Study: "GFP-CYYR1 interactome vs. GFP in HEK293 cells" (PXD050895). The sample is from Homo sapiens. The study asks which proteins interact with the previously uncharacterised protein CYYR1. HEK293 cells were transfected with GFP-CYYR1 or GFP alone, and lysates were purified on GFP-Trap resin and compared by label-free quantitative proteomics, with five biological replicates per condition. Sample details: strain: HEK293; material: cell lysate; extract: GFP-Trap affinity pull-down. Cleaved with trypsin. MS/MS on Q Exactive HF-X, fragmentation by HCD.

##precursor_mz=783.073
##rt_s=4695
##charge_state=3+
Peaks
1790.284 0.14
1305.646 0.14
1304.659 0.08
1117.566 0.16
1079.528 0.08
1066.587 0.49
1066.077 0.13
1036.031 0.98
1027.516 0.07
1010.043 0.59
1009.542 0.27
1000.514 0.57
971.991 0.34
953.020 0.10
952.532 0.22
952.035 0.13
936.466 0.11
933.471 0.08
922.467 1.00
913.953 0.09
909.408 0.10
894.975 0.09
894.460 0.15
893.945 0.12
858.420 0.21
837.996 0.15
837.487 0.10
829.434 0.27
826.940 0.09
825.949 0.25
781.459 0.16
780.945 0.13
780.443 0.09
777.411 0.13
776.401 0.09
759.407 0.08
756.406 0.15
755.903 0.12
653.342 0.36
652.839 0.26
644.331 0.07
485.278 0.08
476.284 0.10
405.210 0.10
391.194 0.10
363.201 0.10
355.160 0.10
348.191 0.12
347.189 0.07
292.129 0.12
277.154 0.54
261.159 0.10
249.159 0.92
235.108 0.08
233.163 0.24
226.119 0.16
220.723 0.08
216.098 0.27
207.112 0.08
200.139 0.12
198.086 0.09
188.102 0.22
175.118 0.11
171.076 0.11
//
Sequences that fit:
  IYAGVGEFSFEEIRAEVFRK (confidence 90%)
Chemical formula: C109H163N27O31 | Calculated monoisotopic mass: 2346.2008 Da | Share of listed intensity explained: 46% | Bonds covered: 8 of 19 | Protein: Mitotic checkpoint serine/threonine-protein kinase BUB1 beta (BUB1B, O60566) | Protein positions: 403-422 | Observed mass: 2346.197 Da
Peaks accounted for: y15++ = 922.47; y18++ = 1036.03; a2+ = 249.16; y17++ = 1000.51; b2+ = 277.15; y16++ = 971.99; y13++ = 829.43; y19++ = 1117.57; y12++ iso1 = 756.41; y12++ = 755.90; internal-YAG = 292.13; y14++ = 893.95; b3+ = 348.19; b4+ = 405.21; internal-YAGV = 391.19; y15-NH3++ = 913.95; internal-YA = 235.11; internal-YA-CO = 207.11; y18-NH3++ = 1027.52